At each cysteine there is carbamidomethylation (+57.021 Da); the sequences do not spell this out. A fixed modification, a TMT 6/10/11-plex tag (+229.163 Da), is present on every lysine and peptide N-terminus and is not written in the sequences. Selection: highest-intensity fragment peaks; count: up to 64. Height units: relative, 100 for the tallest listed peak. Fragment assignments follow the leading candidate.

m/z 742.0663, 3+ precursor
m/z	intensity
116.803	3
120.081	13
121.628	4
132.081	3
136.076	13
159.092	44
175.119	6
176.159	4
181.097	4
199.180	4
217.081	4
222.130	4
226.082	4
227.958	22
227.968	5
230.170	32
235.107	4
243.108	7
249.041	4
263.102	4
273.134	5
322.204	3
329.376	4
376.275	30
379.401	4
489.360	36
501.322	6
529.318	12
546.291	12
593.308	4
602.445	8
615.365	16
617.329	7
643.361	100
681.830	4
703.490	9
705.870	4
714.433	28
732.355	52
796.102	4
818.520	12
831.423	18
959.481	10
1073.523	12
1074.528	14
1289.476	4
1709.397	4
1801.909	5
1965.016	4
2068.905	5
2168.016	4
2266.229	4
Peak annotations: 376.275 y1+ +K; 489.360 y2+ +I; 602.445 y3+ +L; 703.490 y4+ +T; 818.520 y5+ +D; 546.291 b3+ +QGM; 617.329 b4+ +A; 732.355 b5+ +D; 831.423 b6+ +V; 959.481 b7+ +Q; 1073.523 b8+ +N; 217.081 internal-DT; 235.107 internal-FD-CO; 243.108 internal-QN; 263.102 internal-FD; 120.081 imm F; 159.092 imm W; 230.170 tag ion; 1074.528 b8+ 13C
Ranking:
1) QGMADVQNWFDTLIK (confidence 0.99)
Chemical formula: C95[13C]8H160N22[15N]2O28S
Monoisotopic mass: 2223.1764 Da
Precursor error: +0.3 ppm
Matched intensity: 52%
Backbone bonds with an ion: 11 of 14
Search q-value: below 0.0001
From protein: Muscle-specific protein 300 kDa (Msp300, M9MRD1)
Position in protein: 6822-6836
Protein's organism: Drosophila melanogaster
Observed mass: 2223.177 Da
Order taken from the database: Q1-M3, W9-F10

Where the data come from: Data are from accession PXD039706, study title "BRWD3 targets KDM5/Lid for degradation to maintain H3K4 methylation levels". The sample was obtained from Drosophila melanogaster. Experimental condition: material: embryos; time: 18-24 h after egg laying; extract: anti-HA immunoprecipitation; mixed conditions: BRWD3-HA IP and Oregon-R control IP, 3 replicates each. For digestion, trypsin was used. Fragment spectra were generated by HCD and measured on Orbitrap Fusion.